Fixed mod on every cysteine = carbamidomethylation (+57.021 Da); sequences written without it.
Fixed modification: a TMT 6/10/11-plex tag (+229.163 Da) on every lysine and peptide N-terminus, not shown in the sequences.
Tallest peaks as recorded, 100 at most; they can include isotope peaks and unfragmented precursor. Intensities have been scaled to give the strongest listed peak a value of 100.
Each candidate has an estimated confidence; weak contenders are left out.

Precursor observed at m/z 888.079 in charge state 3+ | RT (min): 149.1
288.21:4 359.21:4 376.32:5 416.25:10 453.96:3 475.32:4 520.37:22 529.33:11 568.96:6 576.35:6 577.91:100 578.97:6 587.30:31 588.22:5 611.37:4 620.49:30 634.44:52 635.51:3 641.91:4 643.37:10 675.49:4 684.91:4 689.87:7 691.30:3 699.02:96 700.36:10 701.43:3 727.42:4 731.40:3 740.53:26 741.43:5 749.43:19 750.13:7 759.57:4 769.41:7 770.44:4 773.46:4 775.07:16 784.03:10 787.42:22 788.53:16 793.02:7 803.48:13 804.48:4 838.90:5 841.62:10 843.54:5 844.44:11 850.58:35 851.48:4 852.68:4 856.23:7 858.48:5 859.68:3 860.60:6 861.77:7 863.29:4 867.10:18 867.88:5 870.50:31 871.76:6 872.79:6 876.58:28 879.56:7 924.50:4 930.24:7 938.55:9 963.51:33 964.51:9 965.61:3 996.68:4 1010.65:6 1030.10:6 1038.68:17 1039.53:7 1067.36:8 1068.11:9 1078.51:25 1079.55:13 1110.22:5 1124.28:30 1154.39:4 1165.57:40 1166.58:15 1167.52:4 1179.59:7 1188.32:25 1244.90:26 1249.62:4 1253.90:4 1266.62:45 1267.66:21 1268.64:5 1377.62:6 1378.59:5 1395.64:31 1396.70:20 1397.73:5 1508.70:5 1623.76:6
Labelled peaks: [(288.21, "y2"), (359.21, "b1"), (416.25, "y3"), (520.37, "b7(2+)"), (529.33, "y4"), (577.91, "b8(2+)"), (587.30, "b3"), (588.22, "b3+i"), (643.37, "y5"), (699.02, "b10(2+)"), (700.36, "b4"), (701.43, "b4+i"), (740.53, "b11-18(2+)"), (749.43, "b11(2+)"), (769.41, "b5-18"), (770.44, "b5-18+i"), (784.03, "b12-18(2+)"), (787.42, "b5"), (793.02, "b12(2+)"), (803.48, "y6"), (804.48, "y6+i"), (841.62, "b13-18(2+)"), (850.58, "b13(2+)"), (924.50, "b6"), (938.55, "y15(2+)"), (963.51, "y7"), (964.51, "y7+i"), (1010.65, "b15(2+)"), (1038.68, "y17(2+)"), (1067.36, "b16(2+)"), (1078.51, "y8"), (1079.55, "y8+i"), (1124.28, "b17(2+)"), (1165.57, "y9"), (1166.58, "y9+i"), (1188.32, "b18(2+)"), (1244.90, "b19(2+)"), (1266.62, "y10"), (1377.62, "y11-18"), (1395.64, "y11"), (1508.70, "y12"), (1623.76, "y13")]
First choice: ELDLSHDDIETSDCCNLQLR, 99%
PTMs: only the fixed ones
Share of listed intensity explained: 63%
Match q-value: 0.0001
Source protein: CD180 molecule (Cd180, A0ABK0LDN3)
Order taken from the database: L2-D3

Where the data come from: Sample species: Rattus norvegicus. The sample: strain: Han Wistar (RjHan:WI); time: 12 weeks on diet; diet: CDAA and CSAA animals mixed in one TMT plex. Proteolysis: trypsin. The fragmentation method was CID, and the measurements were made on Orbitrap Fusion Lumos. Fragments were measured at unit resolution, so match them within 0.5 m/z.